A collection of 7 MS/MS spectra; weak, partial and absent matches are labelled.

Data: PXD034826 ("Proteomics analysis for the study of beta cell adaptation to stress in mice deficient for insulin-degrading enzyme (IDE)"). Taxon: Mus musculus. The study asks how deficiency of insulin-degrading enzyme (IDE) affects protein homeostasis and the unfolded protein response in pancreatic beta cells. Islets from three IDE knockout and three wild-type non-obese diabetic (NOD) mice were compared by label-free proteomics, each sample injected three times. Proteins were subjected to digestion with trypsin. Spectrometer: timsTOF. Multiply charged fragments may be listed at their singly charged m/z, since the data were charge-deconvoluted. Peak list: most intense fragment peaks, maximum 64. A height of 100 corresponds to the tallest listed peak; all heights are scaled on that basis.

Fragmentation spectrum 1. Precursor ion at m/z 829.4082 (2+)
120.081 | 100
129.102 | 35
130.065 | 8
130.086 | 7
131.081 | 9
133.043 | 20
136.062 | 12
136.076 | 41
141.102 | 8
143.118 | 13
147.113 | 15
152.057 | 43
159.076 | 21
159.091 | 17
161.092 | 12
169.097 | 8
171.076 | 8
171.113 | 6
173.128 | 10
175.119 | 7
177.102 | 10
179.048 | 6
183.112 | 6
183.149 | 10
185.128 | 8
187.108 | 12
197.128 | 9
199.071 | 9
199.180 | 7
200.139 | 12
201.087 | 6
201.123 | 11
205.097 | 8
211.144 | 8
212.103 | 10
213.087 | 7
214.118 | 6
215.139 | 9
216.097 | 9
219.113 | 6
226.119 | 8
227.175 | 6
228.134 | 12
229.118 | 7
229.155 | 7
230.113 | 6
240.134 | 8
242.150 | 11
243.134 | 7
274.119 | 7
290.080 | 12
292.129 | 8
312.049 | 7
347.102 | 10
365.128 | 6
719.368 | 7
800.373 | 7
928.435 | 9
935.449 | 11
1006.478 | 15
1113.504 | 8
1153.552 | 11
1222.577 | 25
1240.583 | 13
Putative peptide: KNFESLSEAFSVASAA
Match confidence: 0.90
Species: Mus musculus
Cleavage: one end was not made by the enzyme
Identified fragments:
F immonium	120.08
y2	161.09
b2-NH3	226.12
y3-H2O	230.11
b6	719.37
b8	935.45
b9	1006.48
b10	1153.55
b11-H2O	1222.58
b11	1240.58

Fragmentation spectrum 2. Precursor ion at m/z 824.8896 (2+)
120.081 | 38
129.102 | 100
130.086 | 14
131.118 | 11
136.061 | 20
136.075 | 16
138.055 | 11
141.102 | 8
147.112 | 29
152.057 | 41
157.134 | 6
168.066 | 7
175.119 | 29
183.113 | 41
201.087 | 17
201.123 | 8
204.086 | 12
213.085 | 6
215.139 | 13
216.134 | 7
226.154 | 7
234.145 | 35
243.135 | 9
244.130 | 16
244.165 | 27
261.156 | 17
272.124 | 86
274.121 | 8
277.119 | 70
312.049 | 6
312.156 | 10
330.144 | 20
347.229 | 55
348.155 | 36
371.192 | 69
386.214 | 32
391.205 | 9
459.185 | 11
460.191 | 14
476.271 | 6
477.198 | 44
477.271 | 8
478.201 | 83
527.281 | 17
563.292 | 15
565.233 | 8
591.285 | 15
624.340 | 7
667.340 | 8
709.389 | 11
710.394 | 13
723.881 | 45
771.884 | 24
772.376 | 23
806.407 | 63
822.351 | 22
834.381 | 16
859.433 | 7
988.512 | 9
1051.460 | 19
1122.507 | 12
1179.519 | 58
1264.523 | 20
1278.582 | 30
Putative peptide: [+57.0215]-VDVVGATQGQAGSC[+57.0215]SR
Match confidence: 0.40
Identified fragments:
a1	129.10
y1	175.12
a2	244.13
b2	272.12
b3	371.19
b5	527.28
y8	822.35
y10	1051.46
y11	1122.51
y12	1179.52
y13	1278.58

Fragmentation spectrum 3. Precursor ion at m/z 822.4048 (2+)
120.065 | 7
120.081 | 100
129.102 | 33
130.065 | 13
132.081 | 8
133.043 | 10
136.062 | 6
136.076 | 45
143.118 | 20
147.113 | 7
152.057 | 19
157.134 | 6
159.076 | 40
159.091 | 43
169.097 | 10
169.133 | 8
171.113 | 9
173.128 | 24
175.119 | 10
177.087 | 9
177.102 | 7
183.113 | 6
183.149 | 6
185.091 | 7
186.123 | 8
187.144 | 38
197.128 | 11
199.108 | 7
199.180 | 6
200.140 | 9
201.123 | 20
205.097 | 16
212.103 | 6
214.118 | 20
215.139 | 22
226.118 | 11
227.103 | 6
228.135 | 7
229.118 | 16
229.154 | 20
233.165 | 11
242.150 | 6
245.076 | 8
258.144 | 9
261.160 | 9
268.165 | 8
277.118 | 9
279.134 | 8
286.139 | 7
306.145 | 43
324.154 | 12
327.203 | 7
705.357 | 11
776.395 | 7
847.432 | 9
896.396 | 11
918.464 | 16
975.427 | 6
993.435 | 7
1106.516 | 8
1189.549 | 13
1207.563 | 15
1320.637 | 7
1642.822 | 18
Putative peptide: WGTDEEKFITIFGT
Match confidence: 0.70
Identified fragments:
y1	120.07
F immonium	120.08
y2-H2O	159.08
W immonium	159.09
y2	177.09
y3-H2O	306.15
y3	324.15
b8-H2O	975.43
b8	993.44
b9	1106.52
b10-H2O	1189.55
b10	1207.56
b11	1320.64

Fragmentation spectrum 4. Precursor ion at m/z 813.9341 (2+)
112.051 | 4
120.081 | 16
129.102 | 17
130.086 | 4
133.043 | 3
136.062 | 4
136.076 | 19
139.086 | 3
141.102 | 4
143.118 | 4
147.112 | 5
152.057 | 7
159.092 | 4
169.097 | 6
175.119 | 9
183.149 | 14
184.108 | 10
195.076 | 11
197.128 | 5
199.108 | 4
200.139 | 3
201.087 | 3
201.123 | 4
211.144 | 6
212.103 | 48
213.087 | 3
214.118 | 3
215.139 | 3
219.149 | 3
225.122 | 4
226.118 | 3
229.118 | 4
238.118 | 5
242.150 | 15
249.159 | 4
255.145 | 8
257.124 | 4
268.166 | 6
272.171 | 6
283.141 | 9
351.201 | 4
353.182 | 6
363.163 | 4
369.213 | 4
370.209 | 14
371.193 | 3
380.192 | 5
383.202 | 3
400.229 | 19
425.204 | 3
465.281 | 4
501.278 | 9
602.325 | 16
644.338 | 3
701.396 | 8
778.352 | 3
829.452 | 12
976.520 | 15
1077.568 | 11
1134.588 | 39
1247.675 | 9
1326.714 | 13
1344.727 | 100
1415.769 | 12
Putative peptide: [+57.0215]-GPAPLGTFQVTTPQR
Match confidence: 0.65
Identified fragments:
F immonium	120.08
internal-PA-CO	141.10
internal-PA	169.10
y1	175.12
internal-PL-CO	183.15
a2	184.11
internal-TP	199.11
internal-VT	201.12
internal-PL	211.14
b2	212.10
internal-PQ	226.12
a3	255.15
internal-PLG	268.17
b3	283.14
internal-PLGT	369.21
b4	380.19
y3-NH3	383.20
y3	400.23
y4	501.28
y5	602.33
internal-PLGTFQ	644.34
y6	701.40
y7	829.45
y8	976.52
y9	1077.57
y10	1134.59
y11	1247.68
y12-H2O	1326.71
y12	1344.73
y13	1415.77

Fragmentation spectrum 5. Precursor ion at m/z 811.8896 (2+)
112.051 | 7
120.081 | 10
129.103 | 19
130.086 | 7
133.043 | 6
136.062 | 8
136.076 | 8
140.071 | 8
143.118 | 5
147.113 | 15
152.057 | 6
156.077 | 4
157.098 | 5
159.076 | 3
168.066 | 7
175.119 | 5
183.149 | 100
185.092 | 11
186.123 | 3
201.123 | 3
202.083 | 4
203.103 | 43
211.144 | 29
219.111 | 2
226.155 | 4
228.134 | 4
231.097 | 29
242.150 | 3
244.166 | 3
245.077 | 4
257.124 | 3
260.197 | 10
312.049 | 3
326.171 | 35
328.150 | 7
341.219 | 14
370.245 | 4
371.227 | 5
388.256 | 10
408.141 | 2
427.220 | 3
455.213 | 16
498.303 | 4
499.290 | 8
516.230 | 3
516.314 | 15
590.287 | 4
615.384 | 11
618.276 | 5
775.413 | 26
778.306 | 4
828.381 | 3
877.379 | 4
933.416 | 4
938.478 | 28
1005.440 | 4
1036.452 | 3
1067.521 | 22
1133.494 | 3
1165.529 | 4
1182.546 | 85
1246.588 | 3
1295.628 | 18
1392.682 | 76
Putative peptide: TEPIDEYC[+57.0215]VQQLK
Match confidence: 0.99
Species: Mus musculus
Cleavage: one end was not made by the enzyme
Identified fragments:
y1-H2O	129.10
y1-NH3	130.09
C(cam) immonium	133.04
Y immonium	136.08
y1	147.11
internal-PI-CO	183.15
a2	203.10
internal-PI	211.14
internal-VQ	228.13
b2	231.10
internal-QL	242.15
internal-DE	245.08
internal-QQ	257.12
y2	260.20
internal-PID	326.17
b3	328.15
y3-H2O	370.25
y3-NH3	371.23
y3	388.26
internal-DEY	408.14
internal-EPID	455.21
y4-H2O	498.30
y4-NH3	499.29
y4	516.31
y5	615.38
internal-PIDEY	618.28
y6	775.41
internal-PIDEYC[+57.0215]	778.31
y7	938.48
y8	1067.52
y9-NH3	1165.53
y9	1182.55
y10	1295.63
y11	1392.68

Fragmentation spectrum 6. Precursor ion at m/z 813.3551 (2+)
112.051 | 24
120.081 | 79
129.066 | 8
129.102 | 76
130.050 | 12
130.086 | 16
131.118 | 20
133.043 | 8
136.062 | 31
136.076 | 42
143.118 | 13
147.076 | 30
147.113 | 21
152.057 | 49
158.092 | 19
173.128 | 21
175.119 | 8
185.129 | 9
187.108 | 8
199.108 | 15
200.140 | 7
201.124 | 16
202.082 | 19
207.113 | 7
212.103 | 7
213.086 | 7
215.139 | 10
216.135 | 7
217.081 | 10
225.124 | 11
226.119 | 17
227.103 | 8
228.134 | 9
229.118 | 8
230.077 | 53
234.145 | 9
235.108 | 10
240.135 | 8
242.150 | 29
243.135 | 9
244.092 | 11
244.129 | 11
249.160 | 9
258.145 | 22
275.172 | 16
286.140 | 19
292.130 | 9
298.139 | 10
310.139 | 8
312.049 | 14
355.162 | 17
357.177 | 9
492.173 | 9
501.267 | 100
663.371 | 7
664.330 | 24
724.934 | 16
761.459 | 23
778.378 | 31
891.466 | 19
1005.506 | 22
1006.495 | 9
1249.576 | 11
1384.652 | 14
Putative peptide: [+57.0215]-GDFDENLNYPEQK
Match confidence: 0.70
Identified fragments:
F immonium	120.08
y1-H2O	129.10
y1-NH3	130.09
Y immonium	136.08
y1	147.11
internal-PE-CO	199.11
internal-NL-CO	200.14
a2	202.08
internal-PE	227.10
internal-NL	228.13
b2	230.08
internal-EN	244.09
y2-NH3	258.15
y2	275.17
internal-PEQ	355.16
internal-ENL	357.18
b4	492.17
y4	501.27
y5	664.33
y6	778.38
y7	891.47
y8	1005.51
y10	1249.58

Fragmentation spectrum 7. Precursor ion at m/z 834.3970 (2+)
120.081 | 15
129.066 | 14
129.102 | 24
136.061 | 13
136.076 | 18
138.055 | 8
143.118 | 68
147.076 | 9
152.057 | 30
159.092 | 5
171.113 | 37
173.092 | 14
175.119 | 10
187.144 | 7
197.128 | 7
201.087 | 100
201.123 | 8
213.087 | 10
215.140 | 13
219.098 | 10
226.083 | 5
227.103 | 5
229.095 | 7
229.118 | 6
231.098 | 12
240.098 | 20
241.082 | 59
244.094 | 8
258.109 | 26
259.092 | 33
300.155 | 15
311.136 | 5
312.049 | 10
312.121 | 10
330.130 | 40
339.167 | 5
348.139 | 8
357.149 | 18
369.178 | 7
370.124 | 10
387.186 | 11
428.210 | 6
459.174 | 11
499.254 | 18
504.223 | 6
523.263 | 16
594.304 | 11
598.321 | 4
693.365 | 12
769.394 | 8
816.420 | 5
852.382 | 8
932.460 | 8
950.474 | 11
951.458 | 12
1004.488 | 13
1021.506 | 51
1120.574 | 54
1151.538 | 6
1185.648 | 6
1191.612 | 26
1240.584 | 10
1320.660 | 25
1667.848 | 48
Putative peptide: GIEQAVQSHAVAEEEA
Match confidence: 0.99
Species: Mus musculus
Cleavage: one end was not made by the enzyme
Identified fragments:
a2	143.12
b2	171.11
y2-H2O	201.09
y2	219.10
internal-EE-CO	231.10
internal-EQ-H2O	240.10
internal-EE-H2O	241.08
internal-EQ	258.11
internal-EE	259.09
b3	300.16
y3-H2O	330.13
y3	348.14
b4	428.21
y4-H2O	459.17
b5	499.25
b6	598.32
b9-H2O	932.46
b9	950.47
b10-NH3	1004.49
b10	1021.51
b11	1120.57
y11-H2O	1151.54
b12	1191.61
y12	1240.58
b13	1320.66